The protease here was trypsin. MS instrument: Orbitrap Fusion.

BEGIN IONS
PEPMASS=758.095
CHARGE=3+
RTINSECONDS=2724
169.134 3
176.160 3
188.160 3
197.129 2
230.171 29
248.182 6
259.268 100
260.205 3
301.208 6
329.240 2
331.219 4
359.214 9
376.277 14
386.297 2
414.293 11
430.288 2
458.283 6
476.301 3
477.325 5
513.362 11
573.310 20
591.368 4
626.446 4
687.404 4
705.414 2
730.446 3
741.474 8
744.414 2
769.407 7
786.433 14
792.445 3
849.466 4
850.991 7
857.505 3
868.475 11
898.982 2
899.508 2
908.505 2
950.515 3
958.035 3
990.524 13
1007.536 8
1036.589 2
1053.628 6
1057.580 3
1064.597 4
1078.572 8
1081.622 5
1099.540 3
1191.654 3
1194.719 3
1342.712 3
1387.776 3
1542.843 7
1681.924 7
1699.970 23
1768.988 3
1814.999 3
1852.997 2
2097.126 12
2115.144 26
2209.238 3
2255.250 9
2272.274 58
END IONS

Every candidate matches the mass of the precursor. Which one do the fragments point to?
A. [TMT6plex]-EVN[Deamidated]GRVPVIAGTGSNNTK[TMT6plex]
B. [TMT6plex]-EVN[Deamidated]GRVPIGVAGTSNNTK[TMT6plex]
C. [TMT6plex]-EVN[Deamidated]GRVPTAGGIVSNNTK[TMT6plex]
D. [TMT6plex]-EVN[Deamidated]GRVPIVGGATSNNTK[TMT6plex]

A, which is [TMT6plex]-EVN[Deamidated]GRVPVIAGTGSNNTK[TMT6plex].

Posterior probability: 0.99
Labelled peaks: {"2272.274": "precursor", "230.171": "cleaved tag", "1699.970": "y(15)", "573.310": "b(3)", "786.433": "b(5)", "376.277": "y(1)", "868.475": "b(6)-NH3", "359.214": "b(1)", "1007.536": "y(8)", "1078.572": "y(9)", "769.407": "b(5)-NH3", "1681.924": "b(15)", "1053.628": "a(8)", "458.283": "b(2)", "1081.622": "b(8)", "477.325": "y(2)", "687.404": "y(4)-H2O", "1064.597": "b(8)-NH3", "591.368": "y(3)", "331.219": "a(1)", "849.466": "y(6)", "1191.654": "y(10)", "1814.999": "y(16)", "1387.776": "y(12)", "1194.719": "b(9)", "792.445": "y(5)", "950.515": "y(7)", "430.288": "a(2)", "705.414": "y(4)"}